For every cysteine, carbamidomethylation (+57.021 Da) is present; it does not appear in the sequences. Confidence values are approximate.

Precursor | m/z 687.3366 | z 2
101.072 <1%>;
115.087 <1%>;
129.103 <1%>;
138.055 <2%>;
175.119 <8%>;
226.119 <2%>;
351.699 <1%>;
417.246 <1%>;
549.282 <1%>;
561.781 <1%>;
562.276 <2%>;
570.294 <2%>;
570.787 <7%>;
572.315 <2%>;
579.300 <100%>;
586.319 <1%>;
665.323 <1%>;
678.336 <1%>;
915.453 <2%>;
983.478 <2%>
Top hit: TDPQTERELER
How sure: 90%
Modified residues: none
Chemical formula: C55H92N18O23
Monoisotopic mass: 1372.6583 Da
Error: +0.3 ppm
Bond coverage: 4 of 10
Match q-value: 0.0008
Source protein: Periplakin (PPL, A0A671V0I1)
Residues: 1241-1251
Residues whose order the peaks leave open: T1-D2, P3-E6, R7-E8, L9-E10
Identified fragments:
* 175.12 = y1
* 417.25 = y3
* 351.70 = y5++
* 579.30 = y9++
* 915.45 = y7-NH3
* 570.29 = y9-H2O++
* 570.79 = y9-NH3++
* 678.34 = p-H2O++
* 226.12 = int. PQ
* 101.07 = imm Q

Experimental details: Sample origin: Sparus aurata. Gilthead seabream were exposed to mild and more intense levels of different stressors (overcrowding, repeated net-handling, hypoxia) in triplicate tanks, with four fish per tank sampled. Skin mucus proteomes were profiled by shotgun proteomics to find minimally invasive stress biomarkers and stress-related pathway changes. Sample details: material: skin mucus; treatment: hypoxia. Proteolytic enzyme: trypsin. The data come from Q Exactive.